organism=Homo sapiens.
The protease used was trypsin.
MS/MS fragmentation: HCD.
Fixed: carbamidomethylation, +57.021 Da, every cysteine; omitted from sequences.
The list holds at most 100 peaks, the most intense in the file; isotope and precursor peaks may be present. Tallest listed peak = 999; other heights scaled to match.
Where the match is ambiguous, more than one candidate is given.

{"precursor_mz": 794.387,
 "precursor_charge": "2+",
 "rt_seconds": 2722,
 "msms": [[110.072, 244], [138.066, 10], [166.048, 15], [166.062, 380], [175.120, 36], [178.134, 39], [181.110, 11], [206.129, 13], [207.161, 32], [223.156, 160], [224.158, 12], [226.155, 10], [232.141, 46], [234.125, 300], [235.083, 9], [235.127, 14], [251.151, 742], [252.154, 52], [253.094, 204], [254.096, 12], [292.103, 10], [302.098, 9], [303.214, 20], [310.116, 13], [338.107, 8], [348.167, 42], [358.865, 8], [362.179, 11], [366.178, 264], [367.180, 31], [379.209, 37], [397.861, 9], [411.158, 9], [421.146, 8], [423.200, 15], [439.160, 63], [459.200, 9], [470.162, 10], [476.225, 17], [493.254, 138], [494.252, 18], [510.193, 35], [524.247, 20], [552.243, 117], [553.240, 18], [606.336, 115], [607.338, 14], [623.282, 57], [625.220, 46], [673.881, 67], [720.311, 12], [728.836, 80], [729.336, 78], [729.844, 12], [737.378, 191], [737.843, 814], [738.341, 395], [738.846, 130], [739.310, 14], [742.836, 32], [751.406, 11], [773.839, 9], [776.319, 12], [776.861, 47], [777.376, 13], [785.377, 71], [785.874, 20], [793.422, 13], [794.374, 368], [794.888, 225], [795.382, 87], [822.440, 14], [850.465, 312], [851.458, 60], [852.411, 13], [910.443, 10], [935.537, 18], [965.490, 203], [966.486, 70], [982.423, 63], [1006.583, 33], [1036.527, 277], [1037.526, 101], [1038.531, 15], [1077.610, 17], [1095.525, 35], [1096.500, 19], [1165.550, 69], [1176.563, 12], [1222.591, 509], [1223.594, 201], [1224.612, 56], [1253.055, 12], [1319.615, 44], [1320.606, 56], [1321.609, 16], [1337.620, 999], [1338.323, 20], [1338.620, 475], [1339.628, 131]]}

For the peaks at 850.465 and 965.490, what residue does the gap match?
The observed gap, 115.025, agrees with the residue mass of aspartate (D), 115.027.

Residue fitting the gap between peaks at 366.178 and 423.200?
The peaks are 57.022 apart, matching glycine (G) with residue mass 57.021.

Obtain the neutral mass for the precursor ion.
Multiplying (m/z − 1.00728) by 2 gives a neutral mass of 1586.759 Da.

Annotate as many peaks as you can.
175.120 = y1+ +R; 232.141 = y2+ +G; 379.209 = y3+ +F; 493.254 = y4+ +N; 606.336 = y5+ +I; 737.378 = y6+ +M; 850.465 = y7+ +I; 965.490 = y8+ +D; 1036.527 = y9+ +A; 1222.591 = y11+ +GE; 1337.620 = y12+ +D; 737.843 = y13++ +H; 251.151 = b2+ +IH; 366.178 = b3+ +D; 423.200 = b4+ +G; 552.243 = b5+ +E; 623.282 = b6+ +A; 982.423 = b9+ +DIM; 1095.525 = b10+ +I; 362.179 = y3-NH3+; 476.225 = y4-NH3+; 1319.615 = y12-H2O+; 728.836 = y13-H2O++; 348.167 = b3-H2O+; 223.156 = a2+; 524.247 = a5+; 785.377 = precursor-H2O++; 253.094 = int HD; 302.098 = int DGE; 310.116 = int HDG; 439.160 = int HDGE; 110.072 = immonium H; 224.158 = a2+ isotope; 252.154 = b2+ isotope; 254.096 = int HD isotope; 367.180 = b3+ isotope; 607.338 = y5+ isotope; 729.336 = y13-H2O++ isotope; 729.844 = y13-H2O++ 2nd isotope; 738.341 = y13++ isotope; 738.846 = y13++ 2nd isotope; 785.874 = precursor-H2O++ isotope; 966.486 = y8+ isotope; 1037.526 = y9+ isotope; 1038.531 = y9+ 2nd isotope; 1223.594 = y11+ isotope; 1338.620 = y12+ isotope; 1339.628 = y12+ 2nd isotope

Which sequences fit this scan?
1. IHDGEADIMINFGR - high

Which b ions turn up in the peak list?
b2, b3, b4, b5, b6, b9 and b10.